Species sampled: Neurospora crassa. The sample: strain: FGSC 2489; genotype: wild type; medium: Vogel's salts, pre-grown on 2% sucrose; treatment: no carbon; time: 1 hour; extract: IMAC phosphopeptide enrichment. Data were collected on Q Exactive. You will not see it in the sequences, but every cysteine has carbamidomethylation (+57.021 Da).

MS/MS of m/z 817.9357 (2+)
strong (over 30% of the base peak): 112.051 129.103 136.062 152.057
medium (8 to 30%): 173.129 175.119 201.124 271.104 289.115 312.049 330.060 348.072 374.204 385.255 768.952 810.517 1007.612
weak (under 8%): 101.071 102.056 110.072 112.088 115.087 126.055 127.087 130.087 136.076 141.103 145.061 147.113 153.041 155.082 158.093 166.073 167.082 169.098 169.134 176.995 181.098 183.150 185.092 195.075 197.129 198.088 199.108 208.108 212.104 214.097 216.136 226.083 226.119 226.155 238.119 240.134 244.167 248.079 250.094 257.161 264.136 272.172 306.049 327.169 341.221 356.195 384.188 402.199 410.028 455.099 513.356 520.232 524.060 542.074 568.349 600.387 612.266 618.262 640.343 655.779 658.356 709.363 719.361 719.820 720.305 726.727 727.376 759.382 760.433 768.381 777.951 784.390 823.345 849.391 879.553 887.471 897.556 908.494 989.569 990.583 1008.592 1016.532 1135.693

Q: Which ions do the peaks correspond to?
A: 175.119 is y1, 385.255 is y3, 513.356 is y4, 600.387 is y5, 810.517 is y7, 145.061 is b2, 289.115 is b4, 402.199 is b5, 658.356 is b7, 158.093 is y1-17, 879.553 is y8-98, 1007.612 is y9-98, 1135.693 is y10-98, 568.349 is y10-98^2+, 271.104 is b4-18, 384.188 is b5-18, 640.343 is b7-18, 727.376 is b8-98, 374.204 is a5, 768.952 is precursor-98^2+, 101.071 is imm. Q, 112.088 is imm. R-17

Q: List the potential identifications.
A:
1. SGSGIKQS(ph)PISKPIR (prob. 0.99)

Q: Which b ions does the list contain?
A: b2, b4, b5 and b7.

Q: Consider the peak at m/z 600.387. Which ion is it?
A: The identity of the m/z 600.387 peak is y5: the last 5 residues (SKPIR), charge 1+.

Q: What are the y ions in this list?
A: y1, y3, y4, y5 and y7.